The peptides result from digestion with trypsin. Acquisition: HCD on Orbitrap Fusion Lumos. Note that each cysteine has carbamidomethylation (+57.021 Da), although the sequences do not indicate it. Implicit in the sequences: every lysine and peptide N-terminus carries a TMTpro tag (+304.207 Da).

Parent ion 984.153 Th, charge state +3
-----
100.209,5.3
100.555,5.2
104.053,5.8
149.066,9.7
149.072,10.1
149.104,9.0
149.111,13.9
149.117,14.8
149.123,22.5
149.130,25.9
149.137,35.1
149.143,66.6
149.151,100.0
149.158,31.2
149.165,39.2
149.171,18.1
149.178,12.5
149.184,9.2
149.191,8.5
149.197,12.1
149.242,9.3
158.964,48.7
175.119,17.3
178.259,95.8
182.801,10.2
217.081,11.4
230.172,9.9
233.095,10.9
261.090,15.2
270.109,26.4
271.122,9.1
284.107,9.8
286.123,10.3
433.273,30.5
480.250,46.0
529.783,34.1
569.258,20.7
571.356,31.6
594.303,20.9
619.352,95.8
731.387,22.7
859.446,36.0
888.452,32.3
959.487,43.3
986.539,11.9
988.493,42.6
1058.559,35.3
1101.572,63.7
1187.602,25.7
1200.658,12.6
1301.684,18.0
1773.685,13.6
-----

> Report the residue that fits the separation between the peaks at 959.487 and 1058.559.
A residue mass of 99.068, that of valine (V), matches the observed gap of 99.072.

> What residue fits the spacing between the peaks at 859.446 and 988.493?
That is a gap of 129.047, so it matches glutamate (E) (residue mass 129.043).

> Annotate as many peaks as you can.
imm. M = 104.053, y1 = 175.119, internal PGD = 270.109, b1 = 433.273, internal PGDAVE = 569.258, y5 = 571.356, b2 = 619.352, y6 = 731.387, y7 = 859.446, b5 = 888.452, b6 = 959.487, y8 = 988.493, b7 = 1058.559, y9 = 1101.572, b8 = 1187.602, y11 = 1301.684

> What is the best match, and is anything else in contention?
QWPGDAVEMEMATVLEQCPSIVR (0.99)

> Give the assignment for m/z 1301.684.
It is y11 at m/z 1301.684: the last 11 residues (TVLEQCPSIVR), charge 1+.

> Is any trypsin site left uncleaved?
None.

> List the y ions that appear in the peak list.
y1, y5, y6, y7, y8, y9 and y11.